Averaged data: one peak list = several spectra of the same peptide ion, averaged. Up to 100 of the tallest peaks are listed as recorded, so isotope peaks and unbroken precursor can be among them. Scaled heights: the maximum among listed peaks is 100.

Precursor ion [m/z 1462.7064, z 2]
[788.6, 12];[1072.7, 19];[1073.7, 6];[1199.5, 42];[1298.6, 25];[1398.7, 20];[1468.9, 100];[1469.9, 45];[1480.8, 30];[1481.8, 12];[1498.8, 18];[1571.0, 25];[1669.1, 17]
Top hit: AATAMDHDGGDDVVTPGELLGNSLTLAAGR - low, 60%
Annotation: y8 788.6, y11 1072.7, y11 13C 1073.7, y15 1468.9, y15 13C 1469.9, y17 1669.1

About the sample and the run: Organism(s): Zea mays. Fragmentation: HCD. The fragment scans are low resolution (about ±0.5 m/z).